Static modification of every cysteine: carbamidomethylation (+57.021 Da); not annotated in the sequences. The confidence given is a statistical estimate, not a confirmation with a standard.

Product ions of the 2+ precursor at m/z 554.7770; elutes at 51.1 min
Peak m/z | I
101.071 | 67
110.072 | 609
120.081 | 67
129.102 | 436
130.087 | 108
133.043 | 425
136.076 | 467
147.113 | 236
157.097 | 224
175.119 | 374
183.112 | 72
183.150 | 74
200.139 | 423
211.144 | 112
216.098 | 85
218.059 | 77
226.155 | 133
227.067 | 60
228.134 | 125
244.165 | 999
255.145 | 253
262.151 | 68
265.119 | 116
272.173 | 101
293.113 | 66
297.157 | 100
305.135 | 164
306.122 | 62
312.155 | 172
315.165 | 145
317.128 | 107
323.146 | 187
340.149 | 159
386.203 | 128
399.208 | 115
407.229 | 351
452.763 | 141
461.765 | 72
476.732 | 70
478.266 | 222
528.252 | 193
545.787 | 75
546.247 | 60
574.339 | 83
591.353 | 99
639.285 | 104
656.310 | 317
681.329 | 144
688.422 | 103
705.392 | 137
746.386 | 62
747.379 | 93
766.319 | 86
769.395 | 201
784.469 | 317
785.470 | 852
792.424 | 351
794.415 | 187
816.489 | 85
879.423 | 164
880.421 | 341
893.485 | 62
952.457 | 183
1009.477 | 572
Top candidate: VGCSNIAYPK
Confidence: 0.99
Close rivals: -
Elemental formula: C48H77N13O15S
Monoisotopic mass: 1107.5383 Da
Precursor error: +1.1 ppm
Bonds covered: 9 of 9
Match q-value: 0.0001
Protein's organism: Mus musculus
Measured neutral mass: 1107.539 Da
Stretches of unproven order: none
Matched peaks: a2 = 129.102 | y1-NH3 = 130.087 | C(cam) immonium = 133.043 | Y immonium = 136.076 | y1 = 147.113 | b2 = 157.097 | y2-H2O = 226.155 | y2 = 244.165 | b3 = 317.128 | SNIA internal = 386.203 | y3 = 407.229 | y8²⁺ = 476.732 | y4 = 478.266 | y5 = 591.353 | y6 = 705.392 | y7 = 792.424 | y8 = 952.457 | y9 = 1009.477
Probably mixed in: NTVIATGGYGR (2+), giving y1 = 175.119 | b2 = 216.098 | b3 = 315.165 | y7 = 681.329 | y8 = 794.415 | y9 = 893.485

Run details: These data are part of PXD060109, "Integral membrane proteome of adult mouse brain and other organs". The sample originates from Mus musculus. Experimental condition: genotype: wild type; material: kidney; extract: integral membrane fraction (carbonate-extracted); time: adult. Proteins were cut into peptides with trypsin.